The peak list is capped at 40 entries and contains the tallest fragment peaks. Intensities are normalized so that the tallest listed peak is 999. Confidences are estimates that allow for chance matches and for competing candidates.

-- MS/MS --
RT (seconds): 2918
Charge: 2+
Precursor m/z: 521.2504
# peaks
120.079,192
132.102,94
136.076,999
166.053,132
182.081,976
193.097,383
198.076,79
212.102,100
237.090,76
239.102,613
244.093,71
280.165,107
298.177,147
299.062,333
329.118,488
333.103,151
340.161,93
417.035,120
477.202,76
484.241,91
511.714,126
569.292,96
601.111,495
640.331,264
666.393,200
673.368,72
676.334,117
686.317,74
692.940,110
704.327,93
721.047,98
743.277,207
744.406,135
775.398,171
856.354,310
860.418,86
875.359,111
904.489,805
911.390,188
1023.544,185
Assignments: [(136.076, "immonium Y"), (182.081, "y1"), (239.102, "y2"), (244.093, "GEG internal"), (280.165, "b3-H2O"), (298.177, "b3"), (484.241, "PTVGE internal"), (640.331, "b7"), (860.418, "b9")]
ID: VPTVGEGYGY
Match confidence: 0.90
Lower-ranked matches: nothing close
Molecular formula: C48H68N10O16
Explained intensity: 36%
Backbone bonds with an ion: 4 of 9
From protein: RNA-binding protein 4 (RBM4, Q9BWF3)
Neutral mass: 1040.486 Da
Residues the ladder does not order: V1-T3, V4-G7

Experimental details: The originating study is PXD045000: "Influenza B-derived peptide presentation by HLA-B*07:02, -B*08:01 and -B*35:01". The sample originates from Homo sapiens. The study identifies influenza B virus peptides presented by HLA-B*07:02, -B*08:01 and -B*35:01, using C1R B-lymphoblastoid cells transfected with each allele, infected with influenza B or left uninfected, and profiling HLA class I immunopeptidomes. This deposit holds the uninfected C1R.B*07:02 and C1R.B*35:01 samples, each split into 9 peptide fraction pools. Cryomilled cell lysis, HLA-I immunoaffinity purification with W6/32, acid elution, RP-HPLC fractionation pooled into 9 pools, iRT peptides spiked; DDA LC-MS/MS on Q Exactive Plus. Recorded for this sample: strain: C1R.B*35:01; material: B-lymphoblastoid cells; genotype: transfected with HLA-B*35:01; treatment: uninfected; extract: HLA class I peptides immunopurified with W6/32 antibody; fraction: pool 4. Data were acquired on peptides that had not been treated with a protease.